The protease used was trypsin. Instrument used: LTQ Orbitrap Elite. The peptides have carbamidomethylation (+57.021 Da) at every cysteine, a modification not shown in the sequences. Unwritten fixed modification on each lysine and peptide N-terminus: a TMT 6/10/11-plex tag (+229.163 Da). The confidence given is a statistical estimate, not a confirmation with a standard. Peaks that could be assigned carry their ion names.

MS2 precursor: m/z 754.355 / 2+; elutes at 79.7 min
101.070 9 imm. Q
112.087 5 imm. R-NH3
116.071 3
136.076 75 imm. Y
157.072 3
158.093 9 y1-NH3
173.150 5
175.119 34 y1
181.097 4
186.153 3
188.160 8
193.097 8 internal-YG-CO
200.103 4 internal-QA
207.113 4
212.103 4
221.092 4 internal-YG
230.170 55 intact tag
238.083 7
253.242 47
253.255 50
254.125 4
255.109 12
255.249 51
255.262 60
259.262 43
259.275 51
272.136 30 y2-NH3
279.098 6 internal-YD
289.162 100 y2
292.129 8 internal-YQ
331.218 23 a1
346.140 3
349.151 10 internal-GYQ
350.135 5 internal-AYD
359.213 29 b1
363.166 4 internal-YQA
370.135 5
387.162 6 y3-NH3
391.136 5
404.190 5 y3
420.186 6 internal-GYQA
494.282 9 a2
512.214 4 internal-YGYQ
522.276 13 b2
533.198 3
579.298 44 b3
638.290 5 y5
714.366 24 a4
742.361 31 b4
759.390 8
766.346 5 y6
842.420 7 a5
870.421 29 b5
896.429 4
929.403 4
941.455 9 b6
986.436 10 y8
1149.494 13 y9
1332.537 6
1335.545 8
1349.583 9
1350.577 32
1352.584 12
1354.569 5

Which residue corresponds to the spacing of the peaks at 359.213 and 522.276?
The step is 163.063; tyrosine (Y) has residue mass 163.063 and matches it.

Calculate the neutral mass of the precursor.
Multiplying (m/z − 1.00728) by 2 gives a neutral mass of 1506.695 Da.

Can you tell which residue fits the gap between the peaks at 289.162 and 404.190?
Measured gap 115.028 versus residue mass 115.027: a match to aspartate (D).

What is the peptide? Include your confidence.
EYGYQAYDNR 0.99